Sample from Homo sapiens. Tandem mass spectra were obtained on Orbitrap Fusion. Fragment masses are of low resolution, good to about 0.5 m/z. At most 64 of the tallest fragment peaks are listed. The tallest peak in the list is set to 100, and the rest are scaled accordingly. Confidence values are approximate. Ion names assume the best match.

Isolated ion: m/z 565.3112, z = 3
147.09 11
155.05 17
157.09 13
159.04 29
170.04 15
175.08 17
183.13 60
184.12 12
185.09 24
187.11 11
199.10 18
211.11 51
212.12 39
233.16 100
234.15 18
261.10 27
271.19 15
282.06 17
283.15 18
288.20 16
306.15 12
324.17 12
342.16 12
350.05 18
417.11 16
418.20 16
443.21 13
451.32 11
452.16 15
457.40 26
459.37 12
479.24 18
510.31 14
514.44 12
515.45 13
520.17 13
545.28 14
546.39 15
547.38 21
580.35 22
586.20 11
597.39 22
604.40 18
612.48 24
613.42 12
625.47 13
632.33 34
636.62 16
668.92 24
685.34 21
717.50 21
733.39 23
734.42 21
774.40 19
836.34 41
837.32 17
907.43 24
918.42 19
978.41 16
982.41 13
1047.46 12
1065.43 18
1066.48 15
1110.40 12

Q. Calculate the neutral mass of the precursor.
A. That works out to 1692.912 Da: (m/z − 1.00728) × 3.

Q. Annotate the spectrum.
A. {"155.05": "y1", "212.12": "y2", "283.15": "y3", "510.31": "y5", "597.39": "y6", "982.41": "y9", "612.48": "y11(2+)", "668.92": "y12(2+)", "717.50": "y13(2+)", "261.10": "b2", "233.16": "a2"}

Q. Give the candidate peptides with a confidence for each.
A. LFPLIQTM(ox)HSNLAGK(+8)
Reliability: very high
Also possible: none found

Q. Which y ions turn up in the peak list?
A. y1, y2, y3, y5, y6, y9, y11, y12 and y13.

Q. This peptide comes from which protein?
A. Polyadenylate-binding protein 4 (PABPC4, Q13310), residues 575 to 589.

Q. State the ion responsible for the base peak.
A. What appears at m/z 233.16 is a2, namely the first 2 residues (LF), charge 1+, minus CO.

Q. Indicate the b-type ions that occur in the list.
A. b2.